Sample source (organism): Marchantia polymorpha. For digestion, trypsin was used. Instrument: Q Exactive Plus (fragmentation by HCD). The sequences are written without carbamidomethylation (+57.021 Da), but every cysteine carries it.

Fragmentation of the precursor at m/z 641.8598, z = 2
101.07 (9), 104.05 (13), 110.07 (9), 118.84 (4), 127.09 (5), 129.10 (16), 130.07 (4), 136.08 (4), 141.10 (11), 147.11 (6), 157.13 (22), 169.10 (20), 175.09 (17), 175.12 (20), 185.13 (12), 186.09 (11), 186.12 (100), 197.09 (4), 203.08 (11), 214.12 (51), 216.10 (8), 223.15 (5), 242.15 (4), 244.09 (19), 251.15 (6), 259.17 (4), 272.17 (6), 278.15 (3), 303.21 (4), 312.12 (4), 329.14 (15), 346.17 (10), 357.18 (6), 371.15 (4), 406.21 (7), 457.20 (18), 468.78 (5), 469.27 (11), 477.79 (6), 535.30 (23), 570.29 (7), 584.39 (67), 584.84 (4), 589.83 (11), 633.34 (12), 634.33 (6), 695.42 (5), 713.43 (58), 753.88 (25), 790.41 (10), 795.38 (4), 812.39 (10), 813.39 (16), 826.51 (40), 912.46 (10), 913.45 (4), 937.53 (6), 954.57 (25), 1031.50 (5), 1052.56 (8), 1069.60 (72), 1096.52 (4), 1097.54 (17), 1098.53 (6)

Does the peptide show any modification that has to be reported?
No, there is none to report.

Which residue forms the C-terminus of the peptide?
Arginine, written R.

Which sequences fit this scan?
NVDQIEPALKR
How sure: 0.99

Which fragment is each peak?
Q immonium 101.07
int(PA-CO) 141.10
int(AL-CO) 157.13
int(PA) 169.10
y1 175.12
int(AL) 185.13
a2 186.12
b2-NH3 197.09
b2 214.12
int(DQ-CO) 216.10
int(QI) 242.15
int(DQ) 244.09
y2 303.21
b3-NH3 312.12
b3 329.14
int(DQI) 357.18
b4 457.20
y8-H2O²⁺ 468.78
y8-NH3²⁺ 469.27
y8²⁺ 477.79
y9²⁺ 535.30
b5 570.29
y5 584.39
y10²⁺ 584.84
parent-NH3²⁺ 633.34
y6-H2O 695.42
y6 713.43
y7 826.51
y8 954.57
y9 1069.60